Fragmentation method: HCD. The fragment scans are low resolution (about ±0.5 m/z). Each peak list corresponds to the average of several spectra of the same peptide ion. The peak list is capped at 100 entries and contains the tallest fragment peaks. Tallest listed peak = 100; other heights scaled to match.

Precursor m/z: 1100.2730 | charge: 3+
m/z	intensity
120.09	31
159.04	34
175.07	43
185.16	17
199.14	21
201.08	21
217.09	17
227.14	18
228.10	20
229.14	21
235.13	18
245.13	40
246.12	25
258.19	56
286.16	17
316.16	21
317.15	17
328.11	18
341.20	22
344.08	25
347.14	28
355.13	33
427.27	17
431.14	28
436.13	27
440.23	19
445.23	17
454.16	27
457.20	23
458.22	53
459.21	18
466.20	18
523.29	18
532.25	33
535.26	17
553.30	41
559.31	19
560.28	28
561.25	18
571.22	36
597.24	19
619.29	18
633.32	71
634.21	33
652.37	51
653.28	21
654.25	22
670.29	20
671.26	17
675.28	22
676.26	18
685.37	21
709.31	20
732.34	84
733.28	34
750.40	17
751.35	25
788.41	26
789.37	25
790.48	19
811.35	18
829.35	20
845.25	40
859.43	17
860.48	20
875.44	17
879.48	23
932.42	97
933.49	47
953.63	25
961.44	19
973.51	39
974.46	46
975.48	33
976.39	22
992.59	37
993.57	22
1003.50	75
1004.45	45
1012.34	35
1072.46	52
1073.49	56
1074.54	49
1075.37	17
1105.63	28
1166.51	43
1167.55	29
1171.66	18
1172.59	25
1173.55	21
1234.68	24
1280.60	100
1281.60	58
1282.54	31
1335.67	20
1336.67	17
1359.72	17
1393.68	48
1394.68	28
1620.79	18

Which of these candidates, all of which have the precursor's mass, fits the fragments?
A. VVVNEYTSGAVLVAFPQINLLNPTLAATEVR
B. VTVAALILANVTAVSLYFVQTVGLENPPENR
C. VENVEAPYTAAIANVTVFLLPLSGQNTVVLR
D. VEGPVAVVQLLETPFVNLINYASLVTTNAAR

Option D.

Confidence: firm
Annotated peaks:
ion	m/z
y1	175.07
y2	246.12
y3	317.15
y3^2+	159.04
y4	431.14
y5	532.25
y6	633.32
y7	732.34
y8	845.25
y9	932.42
y10	1003.50
y11	1166.51
y12	1280.60
y13	1393.68
y15	1620.79
y15^2+	811.35
y16^2+	860.48
b2	229.14
b3	286.16
b6	553.30
b7	652.37
b8	751.35
b9	879.48
b10	992.59
b11	1105.63
b12	1234.68
b13	1335.67
b18^2+	953.63
y2-H2O	228.10
b6-H2O	535.26
a2	201.08
a3	258.19
imm(F)	120.09
y6 isotope	634.21
b7 isotope	653.28
y7 isotope	733.28
y9 isotope	933.49
b10 isotope	993.57
y10 isotope	1004.45
y11 isotope	1167.55
y12 isotope	1281.60
b13 isotope	1336.67
y13 isotope	1394.68